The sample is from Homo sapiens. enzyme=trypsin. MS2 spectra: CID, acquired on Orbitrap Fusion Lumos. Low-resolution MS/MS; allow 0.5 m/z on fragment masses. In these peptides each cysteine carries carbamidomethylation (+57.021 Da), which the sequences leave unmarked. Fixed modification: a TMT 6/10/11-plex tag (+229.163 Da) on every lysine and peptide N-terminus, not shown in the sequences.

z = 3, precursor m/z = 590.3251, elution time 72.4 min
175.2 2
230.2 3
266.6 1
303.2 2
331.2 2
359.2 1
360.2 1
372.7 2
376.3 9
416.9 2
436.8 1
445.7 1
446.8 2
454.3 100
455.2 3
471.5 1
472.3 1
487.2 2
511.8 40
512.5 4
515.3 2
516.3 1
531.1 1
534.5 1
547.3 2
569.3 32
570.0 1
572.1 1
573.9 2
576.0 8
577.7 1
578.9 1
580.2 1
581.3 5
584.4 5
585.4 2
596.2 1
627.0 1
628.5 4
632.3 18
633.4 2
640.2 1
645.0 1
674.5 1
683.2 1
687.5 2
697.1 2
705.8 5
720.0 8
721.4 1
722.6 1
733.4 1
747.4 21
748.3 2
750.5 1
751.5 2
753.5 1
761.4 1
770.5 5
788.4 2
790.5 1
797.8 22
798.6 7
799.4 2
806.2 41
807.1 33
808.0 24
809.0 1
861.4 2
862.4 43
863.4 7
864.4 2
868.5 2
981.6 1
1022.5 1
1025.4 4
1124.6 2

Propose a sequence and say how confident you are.
1. TWDDDYVLKR 0.99

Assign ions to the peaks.
  175.2 y(1)
  331.2 b(1)
  372.7 y(4)^2+
  454.3 y(5)^2+
  511.8 y(6)^2+
  569.3 y(7)^2+
  584.4 p-H2O^3+
  628.5 y(3)-NH3
  632.3 b(3)
  633.4 b(3) M+1
  720.0 y(9)^2+
  747.4 b(4)
  748.3 b(4) M+1
  797.8 b(9)^2+
  862.4 b(5)
  863.4 b(5) M+1
  1025.4 b(6)
  1124.6 b(7)